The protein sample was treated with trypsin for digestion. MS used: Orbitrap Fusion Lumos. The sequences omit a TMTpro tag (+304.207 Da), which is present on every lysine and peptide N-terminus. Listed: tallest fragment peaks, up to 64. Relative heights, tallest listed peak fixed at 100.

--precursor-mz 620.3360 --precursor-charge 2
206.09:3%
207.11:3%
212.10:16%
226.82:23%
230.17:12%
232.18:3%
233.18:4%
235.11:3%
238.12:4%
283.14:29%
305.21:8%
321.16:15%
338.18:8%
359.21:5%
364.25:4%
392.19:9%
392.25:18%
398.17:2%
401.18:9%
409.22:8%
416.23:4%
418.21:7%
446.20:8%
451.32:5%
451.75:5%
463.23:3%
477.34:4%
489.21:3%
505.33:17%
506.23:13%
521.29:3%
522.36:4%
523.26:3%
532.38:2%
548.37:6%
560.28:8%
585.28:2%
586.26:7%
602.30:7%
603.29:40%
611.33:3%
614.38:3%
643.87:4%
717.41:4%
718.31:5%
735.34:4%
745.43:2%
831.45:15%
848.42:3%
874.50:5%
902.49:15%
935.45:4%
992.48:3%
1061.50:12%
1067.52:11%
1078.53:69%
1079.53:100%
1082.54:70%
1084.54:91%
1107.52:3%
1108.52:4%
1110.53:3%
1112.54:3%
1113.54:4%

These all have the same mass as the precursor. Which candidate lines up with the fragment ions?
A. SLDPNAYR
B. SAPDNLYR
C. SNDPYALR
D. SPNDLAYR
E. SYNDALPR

A. b and y ions matched: 10 for A, 4 for B, 2 for C, 6 for D and 2 for E.

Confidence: 98%
Annotated peaks:
338.18	y2
409.22	y3
523.26	y4
735.34	y6
848.42	y7
392.25	b1
505.33	b2
717.41	b4
831.45	b5
902.49	b6
321.16	y2-NH3
392.19	y3-NH3
506.23	y4-NH3
603.29	y5-NH3
718.31	y6-NH3
364.25	a1
477.34	a2
874.50	a6
611.33	prec-H2O++
283.14	internal PNA
398.17	internal DPNA
446.20	internal PNAY
305.21	tag ion